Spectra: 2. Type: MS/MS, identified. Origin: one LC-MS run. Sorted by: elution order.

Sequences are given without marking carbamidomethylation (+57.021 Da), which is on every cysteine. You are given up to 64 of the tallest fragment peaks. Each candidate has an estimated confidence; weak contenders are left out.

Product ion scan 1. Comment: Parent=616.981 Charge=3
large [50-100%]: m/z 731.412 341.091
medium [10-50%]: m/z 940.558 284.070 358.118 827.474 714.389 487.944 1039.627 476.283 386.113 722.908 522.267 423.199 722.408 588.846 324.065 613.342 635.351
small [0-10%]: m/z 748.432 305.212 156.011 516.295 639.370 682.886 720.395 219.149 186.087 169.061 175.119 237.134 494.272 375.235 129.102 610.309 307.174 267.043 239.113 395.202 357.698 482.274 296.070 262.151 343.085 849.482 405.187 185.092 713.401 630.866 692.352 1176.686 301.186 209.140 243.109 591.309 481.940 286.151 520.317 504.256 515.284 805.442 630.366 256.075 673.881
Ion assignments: {"y1 +R": 175.119, "y2 +S": 262.151, "y3 +I": 375.235, "y4 +T": 476.283, "y5 +H": 613.342, "y5(2+)": 307.174, "y6 +T": 714.389, "y6(2+)": 357.698, "y7 +L": 827.474, "y8 +L": 940.558, "y9 +V": 1039.627, "y9(2+)": 520.317, "y10 +H": 1176.686, "y10(2+)": 588.846, "y11(2+) +T": 639.370, "y12(2+) +S": 682.886, "y13(2+) +P": 731.412, "y13(3+)": 487.944, "y11-H2O(2+)": 630.366, "y12-H2O(2+)": 673.881, "y13-H2O(2+)": 722.408, "int. PS": 185.092, "int. HV-CO": 209.140, "int. HV": 237.134, "int. TH": 239.113, "int. PSTH": 423.199, "int. PSTHV": 522.267, "int. PSTHVL": 635.351, "y11-H2O(2+) 13C": 630.866, "y13-H2O(2+) 13C": 722.908}
Candidate peptides:
* [Acetyl]-QGCPSTHVLLTHTISR | fairly confident, 90%
Explained intensity: 56%
Residues the ladder does not order: Q1-C3

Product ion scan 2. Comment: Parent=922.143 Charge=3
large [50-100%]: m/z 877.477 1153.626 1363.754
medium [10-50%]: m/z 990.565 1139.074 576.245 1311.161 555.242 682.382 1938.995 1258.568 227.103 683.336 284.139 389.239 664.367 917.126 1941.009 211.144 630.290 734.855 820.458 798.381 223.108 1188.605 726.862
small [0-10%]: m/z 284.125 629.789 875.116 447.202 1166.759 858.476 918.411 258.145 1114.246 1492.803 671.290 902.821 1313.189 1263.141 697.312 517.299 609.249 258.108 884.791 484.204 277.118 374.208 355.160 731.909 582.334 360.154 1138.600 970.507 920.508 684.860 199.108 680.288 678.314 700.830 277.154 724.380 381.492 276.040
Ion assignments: {"y3 +LEK": 389.239, "y4 +Q": 517.299, "y5 +F": 664.367, "y7 +GV": 820.458, "y8 +G": 877.477, "y9 +L": 990.565, "y10 +Y": 1153.626, "y12 +PI": 1363.754, "y12(2+)": 682.382, "y13 +E": 1492.803, "y16 +PWY": 1938.995, "y23(2+)": 1311.161, "y2-H2O": 258.145, "b2-H2O": 223.108, "b6-H2O": 609.249, "b7-H2O": 680.288, "int. PE-CO": 199.108, "int. PI": 211.144, "int. PE": 227.103, "int. EGA": 258.108, "int. IY": 277.154, "int. PEG": 284.125, "int. PW": 284.139, "int. PEGA": 355.160, "int. PIY": 374.208, "int. PWY": 447.202, "int. PEGAE": 484.204, "int. PEGAEA": 555.242, "int. PWYE": 576.245}
Candidate peptides:
* [Acetyl]-TPEGAEAKPWYEPIYLGGVFQLEK | fairly confident, 90%
Explained intensity: 63%
Residues the ladder does not order: P2-K8, P9-Y11, P13-I14, G18-V19, L22-K24

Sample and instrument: The sample was sourced from Homo sapiens. The study maps TNF-alpha signaling in A549 human lung carcinoma cells using SILAC-based quantitative proteomics: a phosphoproteome time course, ubiquitin remnant (diGly) profiling after 5 and 15 min TNF-alpha, and temporal pull-downs of the FLAG-TNF receptor signaling complex. A further SILAC pull-down compares the complex after SPATA2 knockdown with control siRNA. Each run holds a mix of SILAC-labelled conditions. Experimental condition: strain: A549; material: cells; treatment: TNF-alpha; extract: FLAG-TNF receptor complex pull-down, in-gel digestion; method: SILAC labelling; fraction: 8. Precursors were fragmented using HCD.